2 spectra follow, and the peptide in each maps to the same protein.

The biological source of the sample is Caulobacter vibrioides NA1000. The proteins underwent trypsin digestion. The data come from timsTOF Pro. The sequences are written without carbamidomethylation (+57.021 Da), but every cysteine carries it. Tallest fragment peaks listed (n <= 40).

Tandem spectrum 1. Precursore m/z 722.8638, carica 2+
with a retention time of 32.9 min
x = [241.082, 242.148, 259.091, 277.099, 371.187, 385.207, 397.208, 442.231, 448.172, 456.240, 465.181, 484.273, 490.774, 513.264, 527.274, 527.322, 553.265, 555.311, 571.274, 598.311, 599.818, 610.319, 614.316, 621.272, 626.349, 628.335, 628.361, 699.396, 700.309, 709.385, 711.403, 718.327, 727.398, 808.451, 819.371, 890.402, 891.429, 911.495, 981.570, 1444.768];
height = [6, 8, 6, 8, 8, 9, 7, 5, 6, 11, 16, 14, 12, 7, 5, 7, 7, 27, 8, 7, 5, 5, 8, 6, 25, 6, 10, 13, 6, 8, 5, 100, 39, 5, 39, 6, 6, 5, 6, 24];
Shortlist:
1. AVAELAATPGVTSEE	0.99
Marked peaks:
277.099	y2
465.181	y4
621.272	y6
718.327	y7
819.371	y8
890.402	y9
242.148	b3
371.187	b4
484.273	b5
555.311	b6
626.349	b7
727.398	b8
259.091	y2-H2O
700.309	y7-H2O
709.385	b8-H2O
699.396	a8
385.207	AELA internal
442.231	PGVTS internal

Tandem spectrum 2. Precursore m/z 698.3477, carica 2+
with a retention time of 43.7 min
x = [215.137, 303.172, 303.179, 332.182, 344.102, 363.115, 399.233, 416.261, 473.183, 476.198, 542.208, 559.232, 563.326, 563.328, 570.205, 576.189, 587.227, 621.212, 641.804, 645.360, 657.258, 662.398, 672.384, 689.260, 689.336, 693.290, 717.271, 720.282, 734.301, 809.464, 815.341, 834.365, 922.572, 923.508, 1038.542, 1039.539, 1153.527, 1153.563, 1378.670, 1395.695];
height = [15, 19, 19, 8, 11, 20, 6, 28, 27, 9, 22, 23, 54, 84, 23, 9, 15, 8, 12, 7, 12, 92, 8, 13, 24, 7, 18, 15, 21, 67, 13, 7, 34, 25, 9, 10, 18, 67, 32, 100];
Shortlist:
1. LEDDNFVFLGAR	0.99
Marked peaks:
303.179	y3
416.261	y4
563.328	y5
662.398	y6
809.464	y7
923.508	y8
1038.542	y9
1153.563	y10
641.804	y11++
473.183	b4
587.227	b5
734.301	b6
399.233	y4-NH3
645.360	y6-NH3
570.205	b5-NH3
717.271	b6-NH3
815.341	b7-H2O
215.137	a2
559.232	a5
689.336	precursor-H2O++
1395.695	precursor
1039.539	y9 isotope

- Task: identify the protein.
  NAD-specific glutamate dehydrogenase GdhZ (gdhZ, A0A0H3C571).